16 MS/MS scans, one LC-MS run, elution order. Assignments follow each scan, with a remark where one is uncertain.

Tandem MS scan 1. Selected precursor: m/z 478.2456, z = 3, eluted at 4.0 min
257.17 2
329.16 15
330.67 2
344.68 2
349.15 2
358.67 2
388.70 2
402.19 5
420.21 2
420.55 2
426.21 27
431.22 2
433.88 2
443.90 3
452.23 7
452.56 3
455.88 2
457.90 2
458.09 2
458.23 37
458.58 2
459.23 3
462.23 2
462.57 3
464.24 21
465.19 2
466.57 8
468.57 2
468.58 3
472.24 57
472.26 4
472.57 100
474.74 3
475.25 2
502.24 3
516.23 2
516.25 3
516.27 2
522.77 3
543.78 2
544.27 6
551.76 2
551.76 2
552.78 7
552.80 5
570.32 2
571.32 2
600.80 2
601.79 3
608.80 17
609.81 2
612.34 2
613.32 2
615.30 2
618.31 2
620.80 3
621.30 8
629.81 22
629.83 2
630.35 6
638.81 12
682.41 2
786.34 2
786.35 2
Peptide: GRDSRSGSPMARR
Confidence: 0.98
Fragment assignments: {"472.57": "prec-NH3^3+", "472.24": "prec-H2O^3+", "629.81": "b12^2+", "329.16": "b3", "621.30": "b12-NH3^2+", "552.78": "y10^2+", "544.27": "y10-NH3^2+", "630.35": "y5", "402.19": "b8^2+", "601.79": "y11-NH3^2+", "620.80": "b12-H2O^2+", "516.23": "b10^2+", "551.76": "b11^2+", "431.22": "y8^2+", "543.78": "y10-H2O^2+", "786.35": "b8-NH3", "516.27": "y4-NH3", "613.32": "y5-NH3", "358.67": "b7^2+"}

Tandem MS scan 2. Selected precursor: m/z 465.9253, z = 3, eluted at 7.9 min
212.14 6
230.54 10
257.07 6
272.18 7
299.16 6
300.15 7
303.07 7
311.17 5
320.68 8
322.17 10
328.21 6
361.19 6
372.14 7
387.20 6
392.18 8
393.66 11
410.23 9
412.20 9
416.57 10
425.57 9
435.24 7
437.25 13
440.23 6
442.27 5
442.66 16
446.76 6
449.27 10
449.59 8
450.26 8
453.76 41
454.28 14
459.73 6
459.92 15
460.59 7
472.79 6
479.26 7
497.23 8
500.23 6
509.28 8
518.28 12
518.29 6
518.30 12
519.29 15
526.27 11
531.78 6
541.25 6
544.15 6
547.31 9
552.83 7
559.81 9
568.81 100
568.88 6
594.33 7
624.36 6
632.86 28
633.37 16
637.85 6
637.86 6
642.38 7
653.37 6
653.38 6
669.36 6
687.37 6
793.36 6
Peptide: MKTEPRGPGGPLR
Confidence: 0.99
Fragment assignments: {"568.81": "y11^2+", "453.76": "y9^2+", "632.86": "y12^2+", "459.92": "prec-H2O^3+", "559.81": "y11-H2O^2+", "509.28": "y10-H2O^2+", "361.19": "b3", "518.29": "y10^2+", "440.23": "b8-H2O^2+", "624.36": "y12-NH3^2+", "653.38": "y7", "442.27": "y4"}

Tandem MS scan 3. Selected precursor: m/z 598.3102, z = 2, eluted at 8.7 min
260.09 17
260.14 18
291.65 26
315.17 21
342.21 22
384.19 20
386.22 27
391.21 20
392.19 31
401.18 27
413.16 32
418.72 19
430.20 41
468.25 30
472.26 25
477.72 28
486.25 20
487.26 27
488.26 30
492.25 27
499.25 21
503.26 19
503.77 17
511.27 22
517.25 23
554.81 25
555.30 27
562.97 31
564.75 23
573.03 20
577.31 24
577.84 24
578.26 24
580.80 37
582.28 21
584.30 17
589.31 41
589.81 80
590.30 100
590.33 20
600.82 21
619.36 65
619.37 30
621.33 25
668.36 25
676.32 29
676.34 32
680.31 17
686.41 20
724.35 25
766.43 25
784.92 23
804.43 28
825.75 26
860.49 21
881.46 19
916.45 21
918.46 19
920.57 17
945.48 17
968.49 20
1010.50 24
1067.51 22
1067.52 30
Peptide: KGEDFVKNMK
Confidence: 0.99
Fragment assignments: {"589.81": "prec-NH3^2+", "619.36": "y5", "589.31": "prec-H2O^2+", "413.16": "b4-NH3", "676.34": "b6", "392.19": "y3", "1067.52": "y9", "804.43": "b7", "766.43": "y6", "1010.50": "y8", "315.17": "b3", "503.26": "y4-NH3", "881.46": "y7", "918.46": "b8"}

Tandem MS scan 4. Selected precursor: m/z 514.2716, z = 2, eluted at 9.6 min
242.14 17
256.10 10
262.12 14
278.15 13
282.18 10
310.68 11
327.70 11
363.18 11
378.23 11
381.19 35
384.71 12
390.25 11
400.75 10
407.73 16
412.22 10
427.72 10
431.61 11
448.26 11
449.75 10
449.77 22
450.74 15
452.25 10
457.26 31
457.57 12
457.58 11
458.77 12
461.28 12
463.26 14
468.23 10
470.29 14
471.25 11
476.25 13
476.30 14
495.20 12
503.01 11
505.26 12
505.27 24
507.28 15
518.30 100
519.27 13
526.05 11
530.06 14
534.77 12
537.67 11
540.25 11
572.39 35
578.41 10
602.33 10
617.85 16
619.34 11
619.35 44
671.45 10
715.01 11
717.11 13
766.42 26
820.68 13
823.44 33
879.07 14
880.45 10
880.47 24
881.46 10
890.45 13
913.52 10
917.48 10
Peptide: FGGFTGARKS
Confidence: 0.99
Fragment assignments: {"518.30": "y5", "619.35": "y6", "823.44": "y8", "766.42": "y7", "880.47": "y9", "505.27": "prec-H2O^2+", "262.12": "b3", "461.28": "y4", "390.25": "y3", "412.22": "y8^2+", "602.33": "y6-NH3"}

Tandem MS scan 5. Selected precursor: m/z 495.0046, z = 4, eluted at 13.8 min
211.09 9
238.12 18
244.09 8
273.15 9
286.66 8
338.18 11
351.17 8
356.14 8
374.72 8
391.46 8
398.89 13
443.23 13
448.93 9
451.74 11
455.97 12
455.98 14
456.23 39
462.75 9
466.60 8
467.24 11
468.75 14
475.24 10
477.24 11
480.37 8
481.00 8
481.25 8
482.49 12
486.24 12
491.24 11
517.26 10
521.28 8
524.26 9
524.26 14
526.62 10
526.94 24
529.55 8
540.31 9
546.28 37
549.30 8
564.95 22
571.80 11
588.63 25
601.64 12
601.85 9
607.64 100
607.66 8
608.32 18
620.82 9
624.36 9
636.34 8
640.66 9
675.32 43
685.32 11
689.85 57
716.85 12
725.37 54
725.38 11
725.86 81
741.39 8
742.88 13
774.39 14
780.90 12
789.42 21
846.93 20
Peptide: GVGADKAYGRDIVEAHYR
Confidence: 0.99
Fragment assignments: {"607.64": "y16^3+", "725.86": "y12^2+ iso1", "689.85": "y11^2+", "725.37": "y12^2+", "675.32": "y5", "546.28": "y4", "588.63": "y15^3+", "564.95": "y14^3+", "789.42": "y13^2+", "846.93": "y14^2+", "608.32": "y10^2+", "238.12": "y3^2+", "455.98": "y16^4+", "774.39": "y6", "742.88": "b15-H2O^2+", "716.85": "y12-NH3^2+", "601.64": "b17^3+", "780.90": "y13-NH3^2+", "338.18": "y2", "475.24": "y3", "526.62": "y13^3+", "640.66": "y17^3+", "244.09": "internal GAD"}

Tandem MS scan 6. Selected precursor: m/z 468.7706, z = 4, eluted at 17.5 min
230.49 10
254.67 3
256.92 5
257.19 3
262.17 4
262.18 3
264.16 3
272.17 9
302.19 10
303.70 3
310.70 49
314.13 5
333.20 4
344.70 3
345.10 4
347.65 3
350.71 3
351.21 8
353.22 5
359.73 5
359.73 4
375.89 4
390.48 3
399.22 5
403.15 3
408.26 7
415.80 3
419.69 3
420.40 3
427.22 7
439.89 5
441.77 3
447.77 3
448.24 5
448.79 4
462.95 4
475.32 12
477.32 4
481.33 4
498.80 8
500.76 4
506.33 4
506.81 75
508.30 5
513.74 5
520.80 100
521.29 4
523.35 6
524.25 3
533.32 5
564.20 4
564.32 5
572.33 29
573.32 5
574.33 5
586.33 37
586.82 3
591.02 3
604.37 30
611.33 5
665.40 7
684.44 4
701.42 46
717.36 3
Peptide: RLPRPPPPEMPESLKK
Confidence: 0.90
Fragment assignments: {"520.80": "b9^2+", "310.70": "b5^2+", "701.42": "y6", "586.33": "b10^2+", "604.37": "y5", "475.32": "y4", "302.19": "b5-NH3^2+", "272.17": "b7^3+", "351.21": "y6^2+", "427.22": "internal PESL", "523.35": "b4", "314.13": "internal PES", "506.33": "b4-NH3", "350.71": "b6-NH3^2+", "447.77": "b8-NH3^2+", "262.18": "b4^2+"}

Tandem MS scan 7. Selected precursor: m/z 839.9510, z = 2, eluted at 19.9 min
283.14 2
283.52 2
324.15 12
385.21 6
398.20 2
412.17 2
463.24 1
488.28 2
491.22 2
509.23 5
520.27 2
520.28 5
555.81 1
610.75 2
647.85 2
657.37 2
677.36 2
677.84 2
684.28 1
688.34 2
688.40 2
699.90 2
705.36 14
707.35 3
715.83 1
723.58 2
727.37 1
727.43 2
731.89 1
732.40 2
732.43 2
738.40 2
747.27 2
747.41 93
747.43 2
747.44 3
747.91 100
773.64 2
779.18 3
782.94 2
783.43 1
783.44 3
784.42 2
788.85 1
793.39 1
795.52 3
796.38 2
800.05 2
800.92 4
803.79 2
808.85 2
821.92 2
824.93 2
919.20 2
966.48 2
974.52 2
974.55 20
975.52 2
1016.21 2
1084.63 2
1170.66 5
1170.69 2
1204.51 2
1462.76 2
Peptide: NAPPEPVPPPRAAPAPT
Confidence: 0.90
Fragment assignments: {"747.91": "y15^2+ iso1", "747.41": "y15^2+", "974.55": "y10", "705.36": "b7", "324.15": "internal PPE", "385.21": "y4", "1170.66": "y12", "509.23": "b5", "520.28": "internal PPEPV", "783.44": "y16^2+ iso1", "647.85": "b13^2+", "688.34": "b7-NH3", "782.94": "y16^2+", "738.40": "y15-H2O^2+", "677.36": "a7", "1462.76": "b15", "491.22": "b5-H2O", "283.14": "b3", "731.89": "b15^2+"}

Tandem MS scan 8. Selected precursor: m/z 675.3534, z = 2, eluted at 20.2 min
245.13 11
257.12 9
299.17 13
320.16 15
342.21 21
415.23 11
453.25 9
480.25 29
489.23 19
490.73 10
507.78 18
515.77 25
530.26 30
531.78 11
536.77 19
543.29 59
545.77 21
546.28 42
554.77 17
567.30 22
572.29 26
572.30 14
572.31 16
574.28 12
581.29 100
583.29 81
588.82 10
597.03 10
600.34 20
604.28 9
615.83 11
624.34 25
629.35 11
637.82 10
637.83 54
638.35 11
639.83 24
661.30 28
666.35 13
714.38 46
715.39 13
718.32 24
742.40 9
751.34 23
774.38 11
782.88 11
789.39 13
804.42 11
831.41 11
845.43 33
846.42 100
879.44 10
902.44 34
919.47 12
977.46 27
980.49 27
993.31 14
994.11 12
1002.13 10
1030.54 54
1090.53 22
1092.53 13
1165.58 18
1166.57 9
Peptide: ALGGATKDMGKMLG
Confidence: 0.99
Fragment assignments: {"581.29": "b12^2+", "583.29": "y12^2+", "637.83": "b13^2+", "1030.54": "b11", "714.38": "b8", "902.44": "b10", "845.43": "b9", "980.49": "y9", "572.29": "b12-H2O^2+", "515.77": "b11^2+", "639.83": "y13^2+", "751.34": "y7", "1090.53": "y11-H2O", "545.77": "y11-H2O^2+", "1165.58": "y12", "554.77": "y11^2+", "320.16": "y3", "299.17": "b4", "666.35": "prec-H2O^2+", "574.28": "y12-H2O^2+", "879.44": "y8", "453.25": "b6-H2O"}

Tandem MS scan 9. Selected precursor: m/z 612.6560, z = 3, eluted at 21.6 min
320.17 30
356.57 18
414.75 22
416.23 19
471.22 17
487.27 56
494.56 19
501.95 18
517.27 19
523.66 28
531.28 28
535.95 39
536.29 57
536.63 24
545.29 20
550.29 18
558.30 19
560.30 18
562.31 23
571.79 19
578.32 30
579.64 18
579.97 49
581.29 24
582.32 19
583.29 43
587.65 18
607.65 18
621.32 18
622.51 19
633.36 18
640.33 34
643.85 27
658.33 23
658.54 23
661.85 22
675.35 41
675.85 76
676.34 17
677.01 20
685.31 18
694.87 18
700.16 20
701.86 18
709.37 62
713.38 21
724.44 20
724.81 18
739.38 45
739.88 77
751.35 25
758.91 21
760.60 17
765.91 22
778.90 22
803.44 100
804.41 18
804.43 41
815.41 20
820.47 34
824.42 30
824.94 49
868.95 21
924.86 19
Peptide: VMKQALGGATKDMGKMLG
Confidence: 0.99
Fragment assignments: {"803.44": "y16^2+", "739.88": "y15^2+ iso1", "536.29": "y16^3+ iso1", "487.27": "b4", "739.38": "y15^2+", "583.29": "y12^2+", "675.35": "y14^2+", "535.95": "y16^3+", "320.17": "y3", "824.42": "b16^2+", "751.35": "y7", "758.91": "b15^2+", "868.95": "y17^2+", "815.41": "b16-H2O^2+", "579.64": "y17^3+", "694.87": "b14^2+"}

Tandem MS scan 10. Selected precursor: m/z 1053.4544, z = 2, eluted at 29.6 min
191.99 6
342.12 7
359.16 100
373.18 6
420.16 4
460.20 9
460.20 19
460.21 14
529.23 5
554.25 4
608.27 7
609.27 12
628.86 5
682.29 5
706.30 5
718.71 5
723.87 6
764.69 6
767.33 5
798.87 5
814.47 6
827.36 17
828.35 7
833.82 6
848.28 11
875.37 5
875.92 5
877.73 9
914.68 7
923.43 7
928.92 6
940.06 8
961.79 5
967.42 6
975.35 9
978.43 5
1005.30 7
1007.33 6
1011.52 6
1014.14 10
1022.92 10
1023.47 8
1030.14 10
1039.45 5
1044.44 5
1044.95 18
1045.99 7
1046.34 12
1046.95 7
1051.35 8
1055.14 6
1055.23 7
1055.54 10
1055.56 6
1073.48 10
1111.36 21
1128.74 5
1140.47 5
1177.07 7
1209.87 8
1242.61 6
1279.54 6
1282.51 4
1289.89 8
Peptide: RDTPENNPDTPFDFTPEN
Confidence: 0.90
Fragment assignments: {"359.16": "y3", "460.20": "y4", "1044.95": "prec-NH3^2+", "827.36": "b7", "608.27": "internal PFDFT", "342.12": "y3-NH3", "373.18": "b3", "1279.54": "y11", "1044.44": "prec-H2O^2+", "978.43": "b17-H2O^2+", "1039.45": "b9"}

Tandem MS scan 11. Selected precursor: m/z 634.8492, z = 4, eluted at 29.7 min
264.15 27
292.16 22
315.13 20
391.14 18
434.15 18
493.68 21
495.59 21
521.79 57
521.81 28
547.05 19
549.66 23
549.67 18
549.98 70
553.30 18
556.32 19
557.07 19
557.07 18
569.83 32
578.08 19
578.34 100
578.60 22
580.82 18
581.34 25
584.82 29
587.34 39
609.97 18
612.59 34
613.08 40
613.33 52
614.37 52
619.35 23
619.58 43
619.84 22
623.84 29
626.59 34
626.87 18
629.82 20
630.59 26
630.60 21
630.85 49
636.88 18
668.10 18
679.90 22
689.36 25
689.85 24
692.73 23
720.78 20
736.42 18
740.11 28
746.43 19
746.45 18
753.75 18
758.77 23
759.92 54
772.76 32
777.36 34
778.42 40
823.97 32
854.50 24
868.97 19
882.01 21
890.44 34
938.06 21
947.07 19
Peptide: RTKIDWNKILSYKIGKEMQNA
Confidence: 0.90
Fragment assignments: {"578.34": "b9^2+", "521.79": "b8^2+", "759.92": "b12^2+", "614.37": "b5", "778.42": "b19^3+", "587.34": "b14^3+", "777.36": "y7", "890.44": "y8", "569.83": "b9-NH3^2+", "823.97": "b13^2+", "630.59": "prec-NH3^4+", "549.66": "b13^3+", "315.13": "y3-NH3", "868.97": "y15^2+"}

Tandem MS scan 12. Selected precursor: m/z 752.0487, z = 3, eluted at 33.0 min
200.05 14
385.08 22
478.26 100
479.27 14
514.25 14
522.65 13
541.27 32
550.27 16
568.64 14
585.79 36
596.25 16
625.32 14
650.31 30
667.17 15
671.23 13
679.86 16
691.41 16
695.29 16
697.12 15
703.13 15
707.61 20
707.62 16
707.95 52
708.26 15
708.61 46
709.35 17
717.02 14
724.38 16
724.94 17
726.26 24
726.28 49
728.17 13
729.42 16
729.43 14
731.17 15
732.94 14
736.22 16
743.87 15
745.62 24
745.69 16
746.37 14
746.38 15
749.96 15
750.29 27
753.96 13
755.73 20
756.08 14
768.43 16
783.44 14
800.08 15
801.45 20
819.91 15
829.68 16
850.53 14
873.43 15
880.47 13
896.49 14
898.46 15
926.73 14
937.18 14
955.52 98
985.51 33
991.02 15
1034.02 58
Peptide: [Acetyl]-AATDLERVSNAEPEPRSLSLG
Confidence: 0.90
Fragment assignments: {"478.26": "y9^2+", "955.52": "y9", "585.79": "b11^2+", "985.51": "b9", "541.27": "b10-H2O^2+", "650.31": "b12^2+", "729.42": "y7", "550.27": "b10^2+", "898.46": "b8", "514.25": "b5", "746.37": "prec-NH3^3+"}

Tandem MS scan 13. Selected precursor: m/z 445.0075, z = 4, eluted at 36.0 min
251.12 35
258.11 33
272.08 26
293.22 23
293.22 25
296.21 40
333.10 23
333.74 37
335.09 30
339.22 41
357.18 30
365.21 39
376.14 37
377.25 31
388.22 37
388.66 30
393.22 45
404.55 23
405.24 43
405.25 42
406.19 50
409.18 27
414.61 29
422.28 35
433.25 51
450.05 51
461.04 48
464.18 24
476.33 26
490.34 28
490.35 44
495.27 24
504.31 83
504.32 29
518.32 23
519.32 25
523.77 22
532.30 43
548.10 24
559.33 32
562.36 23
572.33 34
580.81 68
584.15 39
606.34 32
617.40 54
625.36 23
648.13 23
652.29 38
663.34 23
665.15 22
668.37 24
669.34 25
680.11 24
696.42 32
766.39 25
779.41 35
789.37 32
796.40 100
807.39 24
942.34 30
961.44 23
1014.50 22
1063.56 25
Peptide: VIKYLPGPLQDMFKK
Confidence: 0.45
Not ruled out: VLKYLPGPLQDMFKK (0.45)
Leucine and isoleucine cannot be told apart here.
Fragment assignments, assuming the first: {"796.40": "y6", "580.81": "y10^2+", "617.40": "b5", "405.25": "y3-NH3", "422.28": "y3", "504.32": "b4", "1063.56": "y9", "523.77": "y9-NH3^2+"}

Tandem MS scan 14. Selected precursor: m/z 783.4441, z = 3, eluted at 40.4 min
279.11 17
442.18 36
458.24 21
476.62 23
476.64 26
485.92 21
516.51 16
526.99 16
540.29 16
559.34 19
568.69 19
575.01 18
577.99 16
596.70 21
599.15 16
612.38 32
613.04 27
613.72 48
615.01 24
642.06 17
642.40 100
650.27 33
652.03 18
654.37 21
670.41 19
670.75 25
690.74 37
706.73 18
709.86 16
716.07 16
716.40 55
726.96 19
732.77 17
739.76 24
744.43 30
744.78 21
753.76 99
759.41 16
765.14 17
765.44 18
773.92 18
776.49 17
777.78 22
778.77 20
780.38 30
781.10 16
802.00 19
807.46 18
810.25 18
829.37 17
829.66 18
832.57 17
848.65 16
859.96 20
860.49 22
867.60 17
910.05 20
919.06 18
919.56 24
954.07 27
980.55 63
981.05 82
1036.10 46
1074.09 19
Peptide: MFYAHFVLSKRGPLAKIWLA
Confidence: 0.90
Fragment assignments: {"981.05": "b17^2+ iso1", "980.55": "b17^2+", "690.74": "y18^3+", "442.18": "b3", "650.27": "b5", "954.07": "y17^2+", "739.76": "y19^3+", "777.78": "prec-NH3^3+", "910.05": "y16-NH3^2+", "859.96": "b15^2+", "726.96": "y13^2+", "670.41": "y12^2+", "279.11": "b2", "776.49": "y14^2+"}

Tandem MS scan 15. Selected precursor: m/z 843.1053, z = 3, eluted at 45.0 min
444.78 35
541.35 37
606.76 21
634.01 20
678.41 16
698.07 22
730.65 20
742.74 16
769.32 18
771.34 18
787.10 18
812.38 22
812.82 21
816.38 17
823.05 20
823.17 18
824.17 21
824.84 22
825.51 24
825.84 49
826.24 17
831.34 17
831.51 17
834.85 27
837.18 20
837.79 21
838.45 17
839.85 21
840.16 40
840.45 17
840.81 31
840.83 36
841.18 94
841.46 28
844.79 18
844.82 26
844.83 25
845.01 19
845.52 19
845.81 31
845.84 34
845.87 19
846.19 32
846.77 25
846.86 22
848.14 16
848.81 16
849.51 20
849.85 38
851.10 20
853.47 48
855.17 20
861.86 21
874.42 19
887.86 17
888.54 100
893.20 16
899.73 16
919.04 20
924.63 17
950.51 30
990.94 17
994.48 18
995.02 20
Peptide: [Acetyl]-MEHVTEGAWESLQVPLHPRVLG
Confidence: 0.90
Fragment assignments: {"888.54": "y8", "541.35": "y5", "444.78": "y8^2+", "606.76": "b10^2+", "769.32": "b6", "678.41": "y6"}

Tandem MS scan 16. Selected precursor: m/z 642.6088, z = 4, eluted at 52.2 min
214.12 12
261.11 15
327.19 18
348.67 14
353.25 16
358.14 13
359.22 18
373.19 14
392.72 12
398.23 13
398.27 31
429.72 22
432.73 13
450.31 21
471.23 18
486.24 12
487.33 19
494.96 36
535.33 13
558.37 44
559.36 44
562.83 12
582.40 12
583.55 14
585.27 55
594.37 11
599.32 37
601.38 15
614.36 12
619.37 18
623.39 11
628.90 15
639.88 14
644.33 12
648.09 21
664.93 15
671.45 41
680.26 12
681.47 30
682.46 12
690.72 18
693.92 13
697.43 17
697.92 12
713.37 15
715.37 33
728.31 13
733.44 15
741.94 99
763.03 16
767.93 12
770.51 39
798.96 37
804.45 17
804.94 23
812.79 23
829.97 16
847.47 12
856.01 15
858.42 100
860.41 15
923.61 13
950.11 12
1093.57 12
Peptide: MQLKPMEINPEMLNKVLAKLGVA
Confidence: 0.90
Fragment assignments: {"858.42": "b7", "741.94": "y14^2+", "585.27": "internal PMEIN", "558.37": "y6", "671.45": "y7", "770.51": "y8", "798.96": "y15^2+", "494.96": "y14^3+", "398.27": "internal KLGV", "812.79": "y22^3+", "429.72": "b7^2+", "487.33": "y5", "471.23": "internal PMEI", "628.90": "y12^2+", "713.37": "internal PEMLNK", "733.44": "y14-NH3^2+", "373.19": "b3", "486.24": "internal KPME"}

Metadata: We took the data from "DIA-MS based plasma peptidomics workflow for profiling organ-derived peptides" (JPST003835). Taxonomy: Mus musculus. Conditions of this sample: material: cerebellum; extract: endogenous peptide extract. The peptides were not produced by a protease digestion step. Mass spectrometer: timsTOF HT.